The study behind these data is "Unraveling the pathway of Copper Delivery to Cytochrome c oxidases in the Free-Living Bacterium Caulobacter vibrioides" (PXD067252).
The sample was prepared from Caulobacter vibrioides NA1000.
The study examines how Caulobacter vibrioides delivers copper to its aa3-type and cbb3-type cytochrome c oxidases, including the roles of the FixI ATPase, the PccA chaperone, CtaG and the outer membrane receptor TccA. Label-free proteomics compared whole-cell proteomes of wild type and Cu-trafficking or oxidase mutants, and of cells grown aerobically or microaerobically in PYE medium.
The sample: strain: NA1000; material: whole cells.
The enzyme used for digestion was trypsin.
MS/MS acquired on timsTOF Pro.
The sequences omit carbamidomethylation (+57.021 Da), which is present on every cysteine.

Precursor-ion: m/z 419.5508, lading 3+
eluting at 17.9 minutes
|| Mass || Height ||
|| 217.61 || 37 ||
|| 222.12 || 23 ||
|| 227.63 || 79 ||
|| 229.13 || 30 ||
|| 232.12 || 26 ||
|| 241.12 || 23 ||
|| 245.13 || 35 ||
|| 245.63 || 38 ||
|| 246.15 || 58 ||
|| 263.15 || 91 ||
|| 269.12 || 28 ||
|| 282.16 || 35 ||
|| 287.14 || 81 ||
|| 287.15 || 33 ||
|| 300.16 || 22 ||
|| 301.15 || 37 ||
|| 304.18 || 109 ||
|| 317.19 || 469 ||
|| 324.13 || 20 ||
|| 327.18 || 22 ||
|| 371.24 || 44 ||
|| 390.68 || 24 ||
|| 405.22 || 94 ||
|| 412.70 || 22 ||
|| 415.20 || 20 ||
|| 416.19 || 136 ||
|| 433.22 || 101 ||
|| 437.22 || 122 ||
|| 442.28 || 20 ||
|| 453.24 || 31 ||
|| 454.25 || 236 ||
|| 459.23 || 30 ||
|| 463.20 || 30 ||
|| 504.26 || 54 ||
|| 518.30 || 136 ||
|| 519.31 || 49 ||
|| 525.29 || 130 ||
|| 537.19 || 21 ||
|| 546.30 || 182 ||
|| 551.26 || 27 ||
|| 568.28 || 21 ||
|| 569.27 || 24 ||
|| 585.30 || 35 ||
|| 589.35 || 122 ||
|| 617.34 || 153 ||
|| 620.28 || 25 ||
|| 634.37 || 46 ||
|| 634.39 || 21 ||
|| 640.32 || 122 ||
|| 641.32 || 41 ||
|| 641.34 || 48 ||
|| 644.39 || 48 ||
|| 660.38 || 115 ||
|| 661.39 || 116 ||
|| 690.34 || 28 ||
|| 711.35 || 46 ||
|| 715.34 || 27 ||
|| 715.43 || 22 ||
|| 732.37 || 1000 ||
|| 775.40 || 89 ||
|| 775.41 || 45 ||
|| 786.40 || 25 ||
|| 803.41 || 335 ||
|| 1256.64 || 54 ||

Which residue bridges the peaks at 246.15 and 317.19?
Spacing 71.04 -> alanine (A), residue mass 71.04.

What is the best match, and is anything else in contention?
FRELADAHAAR (0.90)

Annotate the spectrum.
246.15: y2; 317.19: y3; 454.25: y4; 227.63: y4 2+; 525.29: y5; 263.15: y5 2+; 711.35: y7; 304.18: b2; 433.22: b3; 546.30: b4; 617.34: b5; 732.37: b6; 803.41: b7; 229.13: y2-NH3; 437.22: y4-NH3; 287.15: b2-NH3; 416.19: b3-NH3; 715.34: b6-NH3; 405.22: a3; 518.30: a4; 589.35: a5; 775.41: a7; 300.16: internal-LAD; 324.13: internal-DAH

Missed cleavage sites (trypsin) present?
1: after R2.

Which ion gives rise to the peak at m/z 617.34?
The identity of the m/z 617.34 peak is b5: the first 5 residues (FRELA), charge 1+.

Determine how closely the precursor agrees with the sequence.
The deviation from the calculated m/z of 419.5547 is -9.2 ppm.

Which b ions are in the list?
b2, b3, b4, b5, b6 and b7.